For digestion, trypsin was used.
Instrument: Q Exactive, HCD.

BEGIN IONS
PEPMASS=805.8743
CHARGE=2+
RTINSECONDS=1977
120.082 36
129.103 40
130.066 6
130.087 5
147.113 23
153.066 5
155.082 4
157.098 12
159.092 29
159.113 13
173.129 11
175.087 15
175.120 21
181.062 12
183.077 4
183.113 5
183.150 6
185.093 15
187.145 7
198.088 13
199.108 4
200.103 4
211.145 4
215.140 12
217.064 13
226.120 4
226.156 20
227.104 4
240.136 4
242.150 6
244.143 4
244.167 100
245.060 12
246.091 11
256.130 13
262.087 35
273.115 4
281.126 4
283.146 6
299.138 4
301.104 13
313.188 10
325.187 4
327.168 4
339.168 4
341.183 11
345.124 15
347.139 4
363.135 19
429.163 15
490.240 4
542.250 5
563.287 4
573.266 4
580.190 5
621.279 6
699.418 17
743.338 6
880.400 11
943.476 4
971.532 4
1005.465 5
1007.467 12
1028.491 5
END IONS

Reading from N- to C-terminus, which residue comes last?
Lysine (K)

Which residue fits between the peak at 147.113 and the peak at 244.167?
A difference of 97.054 is observed; it matches proline (P), residue mass 97.053.

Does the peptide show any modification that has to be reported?
Yes. Modification list: oxidation on M1 and oxidation on M9.

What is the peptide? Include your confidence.
M[+15.9949]NTLQAIWM[+15.9949]MDPK
Match confidence: fairly high, 85%
Not ruled out: M[+15.9949]NTLQAIWMM[+15.9949]DPK - very low, 10%
Positional isomers that this scan does not fully resolve.

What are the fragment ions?
147.113 = y1, 244.167 = y2, 490.240 = y4, 1007.467 = y8, 262.087 = b2, 363.135 = b3, 129.103 = y1-H2O, 130.087 = y1-NH3, 226.156 = y2-H2O, 341.183 = y3-H2O, 943.476 = y8-CH4SO, 198.088 = b2-CH4SO, 245.060 = b2-NH3, 299.138 = b3-CH4SO, 345.124 = b3-H2O, 313.188 = internal LQA, 580.190 = internal WM[+15.9949]MD, 159.092 = immonium W

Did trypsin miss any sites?
Zero missed sites.

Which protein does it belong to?
Heat shock protein 75 kDa, mitochondrial (TRAP1, Q12931), residues 292 to 304.

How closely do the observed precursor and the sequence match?
That is an error of +2.4 ppm, since the calculated m/z is 805.8724.